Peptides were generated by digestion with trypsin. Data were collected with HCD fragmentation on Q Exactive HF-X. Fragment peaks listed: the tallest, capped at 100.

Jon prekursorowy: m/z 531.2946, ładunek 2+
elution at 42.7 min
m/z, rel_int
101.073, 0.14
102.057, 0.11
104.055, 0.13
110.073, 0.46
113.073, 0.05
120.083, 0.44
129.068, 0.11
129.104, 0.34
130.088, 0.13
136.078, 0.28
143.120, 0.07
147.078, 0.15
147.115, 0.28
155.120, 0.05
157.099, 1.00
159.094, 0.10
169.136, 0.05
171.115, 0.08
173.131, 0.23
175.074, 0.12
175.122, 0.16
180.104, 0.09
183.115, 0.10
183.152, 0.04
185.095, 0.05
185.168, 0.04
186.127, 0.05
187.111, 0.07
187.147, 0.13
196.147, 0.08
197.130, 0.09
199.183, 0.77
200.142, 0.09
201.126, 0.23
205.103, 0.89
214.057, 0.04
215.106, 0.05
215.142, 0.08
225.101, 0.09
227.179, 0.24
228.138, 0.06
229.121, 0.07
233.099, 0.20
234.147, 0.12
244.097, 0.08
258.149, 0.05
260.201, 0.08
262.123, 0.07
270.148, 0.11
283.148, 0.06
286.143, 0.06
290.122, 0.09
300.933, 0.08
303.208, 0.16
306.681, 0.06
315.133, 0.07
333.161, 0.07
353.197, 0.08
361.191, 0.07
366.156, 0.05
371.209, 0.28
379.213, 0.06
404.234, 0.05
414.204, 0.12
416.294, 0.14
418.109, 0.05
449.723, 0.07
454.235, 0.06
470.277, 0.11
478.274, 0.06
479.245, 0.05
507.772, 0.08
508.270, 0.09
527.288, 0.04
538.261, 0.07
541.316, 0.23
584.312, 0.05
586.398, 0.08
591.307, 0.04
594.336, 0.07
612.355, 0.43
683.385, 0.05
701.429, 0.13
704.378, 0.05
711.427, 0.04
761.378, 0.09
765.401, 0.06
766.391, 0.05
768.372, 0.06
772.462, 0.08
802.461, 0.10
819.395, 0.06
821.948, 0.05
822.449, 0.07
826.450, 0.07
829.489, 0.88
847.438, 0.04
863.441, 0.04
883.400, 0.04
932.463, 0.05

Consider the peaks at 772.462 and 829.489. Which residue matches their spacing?
Gap of 57.027 observed, consistent with residue mass 57.021 for glycine (G).

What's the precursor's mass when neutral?
Mass (neutral) 1060.575 Da, computed as (m/z − 1.00728) × 2.

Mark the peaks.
[(147.12, "y1 +K"), (303.21, "y3 +GV"), (416.29, "y4 +I"), (586.40, "y6 +AV"), (701.43, "y7 +D"), (772.46, "y8 +A"), (829.49, "y9 +G"), (233.10, "b2 +TM"), (290.12, "b3 +G"), (129.10, "y1-18"), (130.09, "y1-17"), (205.10, "a2"), (262.12, "a3"), (244.10, "int(GAD)"), (286.14, "int(DAV)"), (315.13, "int(GADA)"), (104.06, "imm. M")]

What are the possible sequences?
* TMGADAVIGVK - 99%

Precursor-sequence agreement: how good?
We calculate m/z 531.2866, so the error is +15.0 ppm.